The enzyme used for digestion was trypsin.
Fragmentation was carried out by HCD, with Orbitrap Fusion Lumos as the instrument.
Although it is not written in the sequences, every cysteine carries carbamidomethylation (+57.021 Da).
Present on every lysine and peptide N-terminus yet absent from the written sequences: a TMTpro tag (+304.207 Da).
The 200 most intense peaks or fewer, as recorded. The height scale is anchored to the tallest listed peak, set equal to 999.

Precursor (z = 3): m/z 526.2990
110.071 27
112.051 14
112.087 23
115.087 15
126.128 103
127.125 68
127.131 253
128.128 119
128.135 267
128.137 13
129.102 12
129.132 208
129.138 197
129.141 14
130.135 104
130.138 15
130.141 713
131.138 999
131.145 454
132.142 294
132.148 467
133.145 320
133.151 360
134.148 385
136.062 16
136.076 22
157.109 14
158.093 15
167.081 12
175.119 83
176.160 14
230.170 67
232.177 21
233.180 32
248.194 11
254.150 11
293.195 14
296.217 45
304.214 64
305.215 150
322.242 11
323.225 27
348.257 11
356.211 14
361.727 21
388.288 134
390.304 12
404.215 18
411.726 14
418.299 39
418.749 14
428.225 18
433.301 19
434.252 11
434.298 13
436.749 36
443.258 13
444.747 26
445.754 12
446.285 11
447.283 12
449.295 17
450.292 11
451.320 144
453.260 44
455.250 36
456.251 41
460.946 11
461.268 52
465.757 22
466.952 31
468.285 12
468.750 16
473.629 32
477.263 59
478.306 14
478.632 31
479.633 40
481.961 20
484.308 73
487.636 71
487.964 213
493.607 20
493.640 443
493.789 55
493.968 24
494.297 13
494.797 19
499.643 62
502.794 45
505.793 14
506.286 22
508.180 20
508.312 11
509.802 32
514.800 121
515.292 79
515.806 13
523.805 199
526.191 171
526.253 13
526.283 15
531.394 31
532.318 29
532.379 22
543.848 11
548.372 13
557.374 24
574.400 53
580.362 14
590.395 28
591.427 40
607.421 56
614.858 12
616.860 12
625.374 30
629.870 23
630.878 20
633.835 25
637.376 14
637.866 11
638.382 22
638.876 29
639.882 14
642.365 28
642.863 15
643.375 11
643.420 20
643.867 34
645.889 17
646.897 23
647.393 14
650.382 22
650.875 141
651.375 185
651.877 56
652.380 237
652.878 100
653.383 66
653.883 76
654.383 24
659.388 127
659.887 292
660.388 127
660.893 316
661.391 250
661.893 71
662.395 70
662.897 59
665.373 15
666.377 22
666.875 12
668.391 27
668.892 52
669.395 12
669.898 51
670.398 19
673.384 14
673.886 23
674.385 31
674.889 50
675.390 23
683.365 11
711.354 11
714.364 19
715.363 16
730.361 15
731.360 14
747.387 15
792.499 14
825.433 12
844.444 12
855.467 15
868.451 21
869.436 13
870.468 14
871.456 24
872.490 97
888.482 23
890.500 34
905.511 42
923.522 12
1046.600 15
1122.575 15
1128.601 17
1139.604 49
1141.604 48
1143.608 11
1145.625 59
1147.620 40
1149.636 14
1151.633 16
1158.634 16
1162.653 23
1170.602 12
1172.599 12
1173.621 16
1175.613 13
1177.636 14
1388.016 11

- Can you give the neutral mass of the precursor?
  Using (m/z − 1.00728) × 3, the mass is 1575.875 Da.

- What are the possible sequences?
  #1 LRS[Phospho]NDRK [near certain]

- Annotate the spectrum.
  112.087 -> imm R-NH3; 126.128 -> reporter; 127.125 -> reporter; 127.131 -> reporter; 128.128 -> reporter; 128.135 -> reporter; 128.137 -> reporter; 129.132 -> reporter; 129.138 -> reporter; 129.141 -> reporter; 130.135 -> reporter; 130.138 -> reporter; 130.141 -> reporter; 131.138 -> reporter; 131.145 -> reporter; 132.142 -> reporter; 132.148 -> reporter; 133.145 -> reporter; 133.151 -> reporter; 134.148 -> reporter; 304.214 -> y2 2+; 305.215 -> cleaved tag; 361.727 -> y3 2+; 390.304 -> a1; 418.299 -> b1; 418.749 -> y4 2+; 428.225 -> b4 2+; 434.298 -> y1-NH3; 436.749 -> b5-H3PO4 2+; 451.320 -> y1; 453.260 -> y5-H3PO4 2+; 493.640 -> precursor-H3PO4 3+; 514.800 -> b6-H3PO4 2+; 557.374 -> b2-NH3; 574.400 -> b2; 590.395 -> y2-NH3; 607.421 -> y2; 643.420 -> b3-H3PO4; 872.490 -> b5-H3PO4; 905.511 -> y5-H3PO4

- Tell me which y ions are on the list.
  y1, y2, y3 and y4.

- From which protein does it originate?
  Proline/serine-rich coiled-coil protein 1 (PSRC1, Q6PGN9), residues 148 to 154.